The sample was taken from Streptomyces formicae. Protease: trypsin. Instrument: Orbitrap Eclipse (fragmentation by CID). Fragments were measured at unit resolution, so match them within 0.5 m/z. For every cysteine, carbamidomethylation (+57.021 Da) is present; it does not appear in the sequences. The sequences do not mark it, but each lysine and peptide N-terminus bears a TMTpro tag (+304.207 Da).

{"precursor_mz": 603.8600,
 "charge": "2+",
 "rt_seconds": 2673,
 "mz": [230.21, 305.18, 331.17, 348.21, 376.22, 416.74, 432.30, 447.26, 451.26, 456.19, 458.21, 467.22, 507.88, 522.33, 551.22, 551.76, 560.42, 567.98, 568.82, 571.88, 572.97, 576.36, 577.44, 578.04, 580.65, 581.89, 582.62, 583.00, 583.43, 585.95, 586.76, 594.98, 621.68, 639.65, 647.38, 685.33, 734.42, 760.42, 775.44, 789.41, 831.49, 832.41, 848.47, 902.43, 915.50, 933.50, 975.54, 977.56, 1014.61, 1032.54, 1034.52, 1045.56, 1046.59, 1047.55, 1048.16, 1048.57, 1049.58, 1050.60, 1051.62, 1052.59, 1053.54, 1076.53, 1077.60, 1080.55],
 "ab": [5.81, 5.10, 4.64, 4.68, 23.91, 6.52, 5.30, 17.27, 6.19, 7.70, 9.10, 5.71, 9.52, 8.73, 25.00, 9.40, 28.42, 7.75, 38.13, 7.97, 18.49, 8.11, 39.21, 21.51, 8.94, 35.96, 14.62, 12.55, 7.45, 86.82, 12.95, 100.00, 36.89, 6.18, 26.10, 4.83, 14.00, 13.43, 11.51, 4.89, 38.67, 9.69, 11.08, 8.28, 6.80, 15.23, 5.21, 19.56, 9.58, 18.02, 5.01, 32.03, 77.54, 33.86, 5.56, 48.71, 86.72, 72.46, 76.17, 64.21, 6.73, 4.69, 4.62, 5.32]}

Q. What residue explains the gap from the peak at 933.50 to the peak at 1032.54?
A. With a residue mass of 99.07, valine (V) matches the gap of 99.04.

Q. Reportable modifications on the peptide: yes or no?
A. Modifications to report: none.

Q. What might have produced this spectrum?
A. AALSQGTVR [confident, 99%]

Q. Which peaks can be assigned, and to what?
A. 348.21 a1+; 376.22 b1+; 432.30 y4+; 447.26 b2+; 560.42 b3+ or y5+; 594.98 parent-H2O++; 647.38 b4+ or y6+; 760.42 y7+; 775.44 b5+; 831.49 y8+; 915.50 b7-H2O+; 933.50 b7+; 1014.61 b8-H2O+; 1032.54 b8+

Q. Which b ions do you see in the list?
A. b1, b2, b5, b7 and b8.